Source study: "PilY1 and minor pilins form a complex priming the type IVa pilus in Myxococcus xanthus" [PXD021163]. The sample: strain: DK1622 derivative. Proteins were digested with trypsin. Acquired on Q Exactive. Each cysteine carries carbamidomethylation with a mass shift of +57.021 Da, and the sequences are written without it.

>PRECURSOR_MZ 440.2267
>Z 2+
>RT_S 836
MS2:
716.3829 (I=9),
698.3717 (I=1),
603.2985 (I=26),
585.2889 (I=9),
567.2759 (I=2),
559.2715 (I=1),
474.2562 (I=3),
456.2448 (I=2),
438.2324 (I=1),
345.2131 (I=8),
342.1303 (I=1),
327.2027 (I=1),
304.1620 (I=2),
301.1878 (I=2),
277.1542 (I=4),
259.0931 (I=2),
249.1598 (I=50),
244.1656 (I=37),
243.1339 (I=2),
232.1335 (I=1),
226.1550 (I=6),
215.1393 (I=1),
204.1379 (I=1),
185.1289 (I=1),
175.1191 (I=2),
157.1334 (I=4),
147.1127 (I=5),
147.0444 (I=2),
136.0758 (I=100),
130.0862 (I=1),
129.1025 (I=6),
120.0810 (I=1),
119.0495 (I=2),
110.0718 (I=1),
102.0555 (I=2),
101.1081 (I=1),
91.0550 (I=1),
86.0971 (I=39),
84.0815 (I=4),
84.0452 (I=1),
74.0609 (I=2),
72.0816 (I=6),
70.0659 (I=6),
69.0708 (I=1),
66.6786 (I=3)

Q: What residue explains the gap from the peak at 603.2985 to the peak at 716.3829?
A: The spacing comes out at 113.0844. That corresponds to leucine or isoleucine (L/I), residue mass 113.0841.

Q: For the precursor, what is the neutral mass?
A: Using (m/z − 1.00728) × 2, the mass is 878.439 Da.

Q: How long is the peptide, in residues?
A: Peptide length = 7 residues.

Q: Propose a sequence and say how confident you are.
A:
* YIEETPK, almost certain

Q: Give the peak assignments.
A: 70.0659 (immonium P) | 74.0609 (immonium T) | 84.0452 (immonium E-H2O) | 84.0815 (immonium K-NH3) | 86.0971 (immonium L/I) | 101.1081 (immonium K) | 102.0555 (immonium E) | 129.1025 (y(1)-H2O) | 130.0862 (y(1)-NH3) | 136.0758 (immonium Y) | 147.1127 (y(1)) | 215.1393 (int. IE-CO) | 226.1550 (y(2)-H2O) | 243.1339 (int. IE) | 244.1656 (y(2)) | 249.1598 (a(2)) | 259.0931 (int. EE) | 277.1542 (b(2)) | 327.2027 (y(3)-H2O) | 345.2131 (y(3)) | 456.2448 (y(4)-H2O) | 474.2562 (y(4)) | 585.2889 (y(5)-H2O) | 603.2985 (y(5)) | 698.3717 (y(6)-H2O) | 716.3829 (y(6))

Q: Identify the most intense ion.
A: The identity of the m/z 136.0758 peak is immonium Y: the immonium ion of tyrosine.

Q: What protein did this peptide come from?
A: Penicillin acylase family protein (MXAN_2906, Q1D8A6), residues 143 to 149.

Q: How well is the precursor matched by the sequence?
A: The error is +0.3 ppm, given a calculated m/z of 440.2266.

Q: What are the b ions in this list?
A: b2.